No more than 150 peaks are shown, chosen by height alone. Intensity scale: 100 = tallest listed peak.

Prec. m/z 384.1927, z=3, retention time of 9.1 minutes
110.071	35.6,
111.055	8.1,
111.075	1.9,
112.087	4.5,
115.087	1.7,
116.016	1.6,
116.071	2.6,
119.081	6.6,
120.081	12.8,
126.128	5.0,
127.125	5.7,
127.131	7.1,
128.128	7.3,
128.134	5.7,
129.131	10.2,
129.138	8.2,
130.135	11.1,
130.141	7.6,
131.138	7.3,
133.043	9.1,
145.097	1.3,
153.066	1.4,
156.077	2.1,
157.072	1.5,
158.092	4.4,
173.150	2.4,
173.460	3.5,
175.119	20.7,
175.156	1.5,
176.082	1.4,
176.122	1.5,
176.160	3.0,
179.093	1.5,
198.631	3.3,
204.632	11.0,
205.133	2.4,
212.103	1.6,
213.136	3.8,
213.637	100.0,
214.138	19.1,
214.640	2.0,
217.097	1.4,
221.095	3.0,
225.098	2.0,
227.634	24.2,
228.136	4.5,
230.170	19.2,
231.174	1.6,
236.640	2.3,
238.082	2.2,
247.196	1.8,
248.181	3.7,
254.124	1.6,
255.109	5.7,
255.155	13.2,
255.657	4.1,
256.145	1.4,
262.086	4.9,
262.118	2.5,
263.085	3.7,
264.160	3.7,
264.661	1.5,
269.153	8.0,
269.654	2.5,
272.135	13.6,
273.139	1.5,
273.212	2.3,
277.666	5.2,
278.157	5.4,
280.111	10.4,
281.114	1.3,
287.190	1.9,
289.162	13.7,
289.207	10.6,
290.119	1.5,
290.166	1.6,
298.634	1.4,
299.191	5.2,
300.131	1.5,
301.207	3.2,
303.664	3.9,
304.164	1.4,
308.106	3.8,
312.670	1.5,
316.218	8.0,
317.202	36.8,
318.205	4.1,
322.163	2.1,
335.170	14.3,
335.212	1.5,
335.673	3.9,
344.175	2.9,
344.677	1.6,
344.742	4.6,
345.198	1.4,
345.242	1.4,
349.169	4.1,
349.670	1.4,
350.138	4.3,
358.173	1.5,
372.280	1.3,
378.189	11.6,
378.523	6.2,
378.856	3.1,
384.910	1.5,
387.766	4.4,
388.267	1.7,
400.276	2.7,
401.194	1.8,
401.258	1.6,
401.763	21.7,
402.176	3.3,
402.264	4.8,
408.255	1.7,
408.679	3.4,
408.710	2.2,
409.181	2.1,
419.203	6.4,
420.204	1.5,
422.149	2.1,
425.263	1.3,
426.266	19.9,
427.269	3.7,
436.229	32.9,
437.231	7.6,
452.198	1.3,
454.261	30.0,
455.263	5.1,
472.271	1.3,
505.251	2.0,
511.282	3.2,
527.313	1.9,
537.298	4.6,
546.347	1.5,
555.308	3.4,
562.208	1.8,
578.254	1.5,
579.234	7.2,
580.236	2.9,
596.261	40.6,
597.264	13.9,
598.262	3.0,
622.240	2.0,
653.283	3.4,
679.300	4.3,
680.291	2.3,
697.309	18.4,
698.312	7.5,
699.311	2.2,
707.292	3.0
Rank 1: (+229.16)-SHTC(+57.02)FNR - confident
Modified residues: a TMT 6/10/11-plex tag on the N-terminus and carbamidomethylation on C4
Molecular formula: C45[13C]4H76N15[15N]O14S
Precursor mass error: +0.9 ppm
Bond coverage: 6 of 6
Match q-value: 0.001
Observed mass: 1149.556 Da
Residues the ladder does not order: none
Peak annotations:
  596.261 y4
  317.202 b1
  110.071 H immonium
  436.229 y3
  454.261 b2
  227.634 b2 2+
  175.119 y1
  426.266 a2
  230.170 cleaved tag
  697.309 y5
  597.264 y4 isotope
  289.162 y2
  272.135 y2-NH3
  120.081 F immonium
  378.189 p-H2O 3+
  130.135 reporter ion
  289.207 a1
  280.111 internal-C(+57.02)F-CO
  129.131 reporter ion
  133.043 C(cam) immonium
  129.138 reporter ion
  269.153 b3-H2O 2+
  437.231 y3 isotope
  130.141 reporter ion
  698.312 y5 isotope
  131.138 reporter ion
  128.128 reporter ion
  579.234 y4-NH3
  127.131 reporter ion
  419.203 y3-NH3
  378.523 p-H2O 3+ isotope
  128.134 reporter ion
  127.125 reporter ion
  278.157 b3 2+
  455.263 b2 isotope
  126.128 reporter ion
  262.086 internal-TC(+57.02)
  537.298 b3-H2O
  112.087 R-NH3 immonium
  228.136 b2 2+ isotope
  158.092 y1-NH3
  679.300 y5-H2O
  349.169 b4-H2O 2+
  318.205 b1 isotope
  308.106 internal-C(+57.02)F
  427.269 a2 isotope
  555.308 b3
  408.679 y6-H2O 2+
  378.856 p-H2O 3+ 2nd isotope
  598.262 y4 2nd isotope
  580.236 y4-NH3 isotope
  262.118 internal-FN
  269.654 b3-H2O 2+ isotope
  699.311 y5 2nd isotope
  422.149 internal-C(+57.02)FN
  409.181 y6-H2O 2+ isotope
  527.313 a3
  111.075 H immonium isotope
  290.166 y2 isotope
  231.174 cleaved tag isotope
  358.173 b4 2+
  273.139 y2-NH3 isotope
  578.254 y4-H2O
  176.122 y1 isotope
  420.204 y3-NH3 isotope
  290.119 y4-NH3 2+
  349.670 b4-H2O 2+ isotope
  298.634 y4 2+
  281.114 internal-C(+57.02)F-CO isotope

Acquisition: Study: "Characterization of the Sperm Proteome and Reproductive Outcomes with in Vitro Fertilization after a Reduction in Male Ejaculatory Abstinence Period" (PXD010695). In terms of species, the sample is from Homo sapiens. Experimental condition: material: sperm from semen; clinical group: normal. Digestion: trypsin. Mass spectrometer: Orbitrap Fusion. Fragmentation method: HCD.